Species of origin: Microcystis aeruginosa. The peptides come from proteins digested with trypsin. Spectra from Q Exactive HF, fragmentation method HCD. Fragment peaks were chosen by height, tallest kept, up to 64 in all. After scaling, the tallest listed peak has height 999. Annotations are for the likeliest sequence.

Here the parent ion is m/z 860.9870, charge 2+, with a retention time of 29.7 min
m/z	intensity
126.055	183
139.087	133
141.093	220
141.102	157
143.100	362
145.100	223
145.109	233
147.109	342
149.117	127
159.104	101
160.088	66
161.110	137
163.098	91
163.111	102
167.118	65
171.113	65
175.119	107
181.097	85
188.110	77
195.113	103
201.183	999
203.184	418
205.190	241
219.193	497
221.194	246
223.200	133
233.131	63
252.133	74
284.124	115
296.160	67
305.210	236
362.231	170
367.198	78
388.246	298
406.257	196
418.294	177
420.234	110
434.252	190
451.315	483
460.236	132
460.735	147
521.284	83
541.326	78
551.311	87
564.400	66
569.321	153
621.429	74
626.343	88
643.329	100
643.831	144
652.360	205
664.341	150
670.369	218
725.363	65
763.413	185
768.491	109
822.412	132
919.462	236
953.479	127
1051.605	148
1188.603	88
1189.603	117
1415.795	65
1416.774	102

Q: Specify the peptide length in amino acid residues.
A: Residue count: 10.

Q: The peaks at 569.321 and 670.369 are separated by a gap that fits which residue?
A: The distance between the peaks is 101.048, which fits the residue mass of threonine (T), 101.048.

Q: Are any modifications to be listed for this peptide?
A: Yes, report an iTRAQ 8-plex tag on the N-terminus and an iTRAQ 8-plex tag on K10.

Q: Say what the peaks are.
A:
- 451.315: y1 +K(itraq8)
- 564.400: y2 +L
- 621.429: y3 +G
- 768.491: y4 +F
- 1051.605: y7 +PAD
- 406.257: b1 +(itraq8)-T
- 569.321: b2 +Y
- 670.369: b3 +T
- 953.479: b6 +PAD
- 551.311: b2-18
- 652.360: b3-18
- 541.326: a2
- 305.210: cleaved tag

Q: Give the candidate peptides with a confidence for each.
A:
1. (itraq8)-TYTPADFGLK(itraq8) (confidence 0.99)

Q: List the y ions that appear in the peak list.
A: y1, y2, y3, y4 and y7.